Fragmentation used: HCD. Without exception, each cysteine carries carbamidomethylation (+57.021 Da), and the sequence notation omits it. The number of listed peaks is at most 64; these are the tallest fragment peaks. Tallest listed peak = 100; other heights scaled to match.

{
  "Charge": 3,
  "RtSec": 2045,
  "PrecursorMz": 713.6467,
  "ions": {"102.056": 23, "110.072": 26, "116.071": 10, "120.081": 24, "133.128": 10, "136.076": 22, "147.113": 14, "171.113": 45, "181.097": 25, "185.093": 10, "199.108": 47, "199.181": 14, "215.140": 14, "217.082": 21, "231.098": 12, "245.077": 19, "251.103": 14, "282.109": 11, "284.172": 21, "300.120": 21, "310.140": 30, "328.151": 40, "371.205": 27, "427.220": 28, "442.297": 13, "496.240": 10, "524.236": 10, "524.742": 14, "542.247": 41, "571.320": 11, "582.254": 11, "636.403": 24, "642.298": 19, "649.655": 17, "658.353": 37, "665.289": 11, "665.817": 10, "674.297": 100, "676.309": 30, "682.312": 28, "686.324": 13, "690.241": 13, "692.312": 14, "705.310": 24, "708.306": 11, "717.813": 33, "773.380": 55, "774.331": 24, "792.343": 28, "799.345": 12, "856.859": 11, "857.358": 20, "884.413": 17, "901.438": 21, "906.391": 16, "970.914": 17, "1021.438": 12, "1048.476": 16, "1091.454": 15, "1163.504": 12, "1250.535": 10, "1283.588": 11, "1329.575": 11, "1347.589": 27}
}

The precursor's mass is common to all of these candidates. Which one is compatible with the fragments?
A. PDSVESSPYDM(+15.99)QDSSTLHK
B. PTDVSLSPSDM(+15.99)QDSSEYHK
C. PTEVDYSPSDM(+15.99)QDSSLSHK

It is C, PTEVDYSPSDM(+15.99)QDSSLSHK. Ion matches (b and y): 5 for A, 5 for B and 27 for C.

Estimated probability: 99%
Interpreted peaks:
mz,ion
674.297,y12^2
773.380,y7
199.108,b2
171.113,a2
542.247,b5
328.151,b3
658.353,y6
717.813,y13^2
310.140,b3-18
427.220,b4
792.343,b7
371.205,y3
1347.589,y12
110.072,immonium H
181.097,b2-18
774.331,b7-18
705.310,b6
102.056,immonium E
136.076,immonium Y
300.120,internal PSD
284.172,y2
901.438,y8
857.358,y15^2 iso1
642.298,y12-64^2
884.413,y8-17
970.914,y17^2
1048.476,y9
906.391,y16^2
1091.454,b10
524.742,y9^2
251.103,internal YS
147.113,y1
692.312,precursor-64^3
690.241,internal PSDM(+15.99)QD
231.098,internal TE
1021.438,y18^2
799.345,y14^2
1163.504,y10
665.289,y12-18^2
856.859,y15^2
1329.575,y12-18
571.320,y5
582.254,y10^2
1283.588,y12-64
282.109,internal PSD-18
1250.535,y11
524.236,b5-18
185.093,internal SP